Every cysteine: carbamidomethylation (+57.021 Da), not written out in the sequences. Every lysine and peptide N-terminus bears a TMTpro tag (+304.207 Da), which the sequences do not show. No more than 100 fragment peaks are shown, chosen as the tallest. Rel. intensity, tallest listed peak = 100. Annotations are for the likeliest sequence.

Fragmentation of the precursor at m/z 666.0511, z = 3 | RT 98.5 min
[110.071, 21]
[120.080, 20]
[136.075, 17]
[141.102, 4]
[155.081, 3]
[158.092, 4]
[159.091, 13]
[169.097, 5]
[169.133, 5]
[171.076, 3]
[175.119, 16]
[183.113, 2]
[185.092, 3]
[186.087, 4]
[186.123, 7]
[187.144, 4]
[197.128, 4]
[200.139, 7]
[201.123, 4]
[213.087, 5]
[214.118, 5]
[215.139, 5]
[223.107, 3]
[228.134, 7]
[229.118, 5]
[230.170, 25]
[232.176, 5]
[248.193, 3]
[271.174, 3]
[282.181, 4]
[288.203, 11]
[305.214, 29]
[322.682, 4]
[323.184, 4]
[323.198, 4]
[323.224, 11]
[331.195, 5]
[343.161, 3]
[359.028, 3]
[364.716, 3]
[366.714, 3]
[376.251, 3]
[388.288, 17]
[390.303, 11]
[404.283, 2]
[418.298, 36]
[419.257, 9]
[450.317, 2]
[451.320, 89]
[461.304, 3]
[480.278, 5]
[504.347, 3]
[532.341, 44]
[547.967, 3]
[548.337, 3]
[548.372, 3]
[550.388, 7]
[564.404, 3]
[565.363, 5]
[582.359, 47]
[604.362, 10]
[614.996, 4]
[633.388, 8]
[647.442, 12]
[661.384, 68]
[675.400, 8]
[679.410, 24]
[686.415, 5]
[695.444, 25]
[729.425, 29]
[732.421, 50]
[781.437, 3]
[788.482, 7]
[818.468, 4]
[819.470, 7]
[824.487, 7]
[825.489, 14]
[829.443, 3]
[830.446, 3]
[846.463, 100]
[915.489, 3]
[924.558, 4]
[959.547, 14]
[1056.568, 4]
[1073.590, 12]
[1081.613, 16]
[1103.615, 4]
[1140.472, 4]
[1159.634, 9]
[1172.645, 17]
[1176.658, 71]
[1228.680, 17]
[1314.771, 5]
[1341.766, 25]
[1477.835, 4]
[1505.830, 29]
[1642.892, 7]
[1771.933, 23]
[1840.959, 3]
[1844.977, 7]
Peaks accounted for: 451.320 [y1+ +K]; 582.359 [y2+ +M]; 695.444 [y3+ +L]; 824.487 [y4+ +E]; 418.298 [b1+ +L]; 532.341 [b2+ +N]; 661.384 [b3+ +E]; 732.421 [b4+ +A]; 846.463 [b5+ +N]; 959.547 [b6+ +L]; 1073.590 [b7+ +N]; 829.443 [b5-NH3+]; 1056.568 [b7-NH3+]; 390.303 [a1+]; 504.347 [a2+]; 633.388 [a3+]; 818.468 [a5+]; 158.092 [internal-AN-CO]; 186.087 [internal-AN]; 186.123 [internal-NV-CO]; 200.139 [internal-NL-CO]; 201.123 [internal-VE-CO]; 214.118 [internal-NV]; 228.134 [internal-NL]; 229.118 [internal-VE]; 343.161 [internal-NVE]; 305.214 [tag ion]
First choice: LNEANLNVELMK - 0.99
Molecular formula: C75[13C]14H152N18[15N]4O26S | Monoisotopic mass: 1995.1320 Da | Error: -0.3 ppm | Share of listed intensity explained: 48% | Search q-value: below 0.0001 | Measured neutral mass: 1995.131 Da | Order taken from the database: none

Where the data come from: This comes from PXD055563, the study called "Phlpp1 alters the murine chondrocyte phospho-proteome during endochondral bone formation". The sample comes from Mus musculus. Recorded for this sample: material: chondrocytes; extract: total protein (unenriched); fraction: 06. The proteins had been digested by trypsin. Spectra from Orbitrap Fusion Lumos.